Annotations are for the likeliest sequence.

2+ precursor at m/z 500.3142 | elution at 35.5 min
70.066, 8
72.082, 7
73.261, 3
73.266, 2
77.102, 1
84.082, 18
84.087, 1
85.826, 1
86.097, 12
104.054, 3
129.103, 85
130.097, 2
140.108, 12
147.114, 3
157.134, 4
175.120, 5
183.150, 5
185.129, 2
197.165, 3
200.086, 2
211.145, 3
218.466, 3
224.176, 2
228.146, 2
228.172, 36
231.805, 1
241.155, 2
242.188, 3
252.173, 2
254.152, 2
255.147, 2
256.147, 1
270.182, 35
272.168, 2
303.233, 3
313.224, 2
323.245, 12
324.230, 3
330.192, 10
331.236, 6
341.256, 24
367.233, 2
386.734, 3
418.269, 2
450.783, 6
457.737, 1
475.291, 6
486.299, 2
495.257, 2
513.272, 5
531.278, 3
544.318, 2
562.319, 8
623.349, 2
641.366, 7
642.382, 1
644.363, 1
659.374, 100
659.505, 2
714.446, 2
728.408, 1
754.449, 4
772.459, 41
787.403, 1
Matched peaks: y1 (147.11) | y2 (331.24) | y3 (418.27) | y4 (475.29) | y5 (562.32) | y6 (659.37) | y6(2+) (330.19) | y7 (772.46) | y7(2+) (386.73) | y8(2+) (450.78) | b2 (228.17) | b3 (341.26) | y1-H2O (129.10) | y2-H2O (313.22) | y5-H2O (544.32) | y6-H2O (641.37) | y7-H2O (754.45) | b2-NH3 (211.15) | b3-H2O (323.25) | b3-NH3 (324.23) | internal KL (242.19) | internal PSGSK[Propionyl] (513.27) | imm(P) (70.07) | imm(V) (72.08) | imm(K-NH3) (84.08) | imm(L/I) (86.10)
Peptide call: VKLPSGSK[Propionyl]K, fairly high, 90%
Mods: propionylation on K8; Cleavages seen: 8 of 8; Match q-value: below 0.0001; Protein match: Large ribosomal subunit protein uL2 (RPL8, P62917); Residues the ladder does not order: none

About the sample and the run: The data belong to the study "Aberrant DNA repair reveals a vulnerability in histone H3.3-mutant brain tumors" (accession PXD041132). The origin of the sample is Homo sapiens. Sample details: strain: U2OS; material: cells (histone gel bands from total extract). Enzyme used for proteolysis: trypsin. Setup: Q Exactive HF, HCD.